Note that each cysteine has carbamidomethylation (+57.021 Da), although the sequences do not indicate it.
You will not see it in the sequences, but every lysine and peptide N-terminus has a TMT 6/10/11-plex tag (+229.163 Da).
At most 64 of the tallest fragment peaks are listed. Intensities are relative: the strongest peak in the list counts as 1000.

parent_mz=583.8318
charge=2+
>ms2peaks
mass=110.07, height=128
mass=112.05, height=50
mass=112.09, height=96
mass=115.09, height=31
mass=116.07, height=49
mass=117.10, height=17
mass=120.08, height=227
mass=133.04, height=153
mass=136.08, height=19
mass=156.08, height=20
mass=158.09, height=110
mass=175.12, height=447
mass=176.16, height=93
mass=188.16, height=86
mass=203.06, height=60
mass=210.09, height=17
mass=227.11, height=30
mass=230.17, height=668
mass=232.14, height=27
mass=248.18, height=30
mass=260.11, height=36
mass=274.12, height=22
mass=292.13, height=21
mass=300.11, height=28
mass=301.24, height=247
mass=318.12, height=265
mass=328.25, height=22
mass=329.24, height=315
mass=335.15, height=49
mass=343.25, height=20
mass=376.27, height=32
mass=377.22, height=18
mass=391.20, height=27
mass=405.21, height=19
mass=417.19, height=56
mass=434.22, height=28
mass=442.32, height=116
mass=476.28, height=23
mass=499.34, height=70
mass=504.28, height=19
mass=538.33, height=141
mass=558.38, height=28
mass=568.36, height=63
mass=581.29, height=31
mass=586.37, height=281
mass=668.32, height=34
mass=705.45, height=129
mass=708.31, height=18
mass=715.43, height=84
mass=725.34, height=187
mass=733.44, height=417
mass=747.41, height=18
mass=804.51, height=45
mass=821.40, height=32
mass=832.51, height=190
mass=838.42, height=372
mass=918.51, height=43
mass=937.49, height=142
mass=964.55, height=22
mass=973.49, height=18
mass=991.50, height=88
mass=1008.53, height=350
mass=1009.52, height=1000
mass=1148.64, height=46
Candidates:
  VLGSFVCR 0.99
Modified residues: only the fixed ones; Molecular formula: C49[13C]4H88N13[15N]O13S; Monoisotopic mass: 1165.6481 Da; Explained intensity: 64%; Bonds covered: 7 of 7; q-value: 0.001; Protein match: EGF-like domain-containing protein (NEMVEDRAFT_v1g80370, A7RGE4); Taxon: Nematostella vectensis; Measured neutral mass: 1165.649 Da
Assignments: {"immonium R-NH3": 112.09, "immonium F": 120.08, "immonium C(cam)": 133.04, "y1-NH3": 158.09, "y1": 175.12, "intact tag": 230.17, "VC internal": 260.11, "GSF-H2O internal": 274.12, "GSF internal": 292.13, "a1": 301.24, "y2-NH3": 318.12, "b1": 329.24, "y2": 335.15, "GSFV internal": 391.20, "LGSF internal": 405.21, "y3-NH3": 417.19, "y3": 434.22, "b2": 442.32, "b3": 499.34, "a4": 558.38, "b4-H2O": 568.36, "y4": 581.29, "b4": 586.37, "y5": 668.32, "a5": 705.45, "y6-NH3": 708.31, "b5-H2O": 715.43, "y6": 725.34, "b5": 733.44, "a6": 804.51, "y7-NH3": 821.40, "b6": 832.51, "y7": 838.42}

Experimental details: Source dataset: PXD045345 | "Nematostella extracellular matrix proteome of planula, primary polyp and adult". Origin (species): Nematostella vectensis. Recorded for this sample: material: decellularized mesoglea (extracellular matrix). Protease used: trypsin. These spectra were measured on Q Exactive.